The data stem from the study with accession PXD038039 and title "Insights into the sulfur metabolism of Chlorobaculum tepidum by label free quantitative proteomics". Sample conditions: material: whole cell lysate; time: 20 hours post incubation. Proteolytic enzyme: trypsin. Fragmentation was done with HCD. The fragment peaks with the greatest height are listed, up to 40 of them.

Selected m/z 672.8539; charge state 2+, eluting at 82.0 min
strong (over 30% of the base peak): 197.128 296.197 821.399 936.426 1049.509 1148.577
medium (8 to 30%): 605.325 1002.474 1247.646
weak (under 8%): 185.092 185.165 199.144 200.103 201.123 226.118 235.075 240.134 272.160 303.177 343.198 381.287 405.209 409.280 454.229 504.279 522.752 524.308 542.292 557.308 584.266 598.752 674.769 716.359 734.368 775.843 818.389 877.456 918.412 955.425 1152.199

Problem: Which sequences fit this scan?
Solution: PVVLDSETVTER
Estimated confidence: near certain

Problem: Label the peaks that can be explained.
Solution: {"y3 +TER": 405.209, "y4 +V": 504.279, "y5 +T": 605.325, "y6 +E": 734.368, "y7 +S": 821.399, "y8 +D": 936.426, "y9 +L": 1049.509, "y10 +V": 1148.577, "y11 +V": 1247.646, "b2 +PV": 197.128, "b3 +V": 296.197, "b4 +L": 409.280, "b5 +D": 524.308, "y6-18": 716.359, "y8-18": 918.412, "a4": 381.287, "internal VV": 199.144, "internal TV": 201.123}

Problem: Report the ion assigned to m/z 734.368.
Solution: That's y6 at m/z 734.368, in other words the last 6 residues (ETVTER), charge 1+.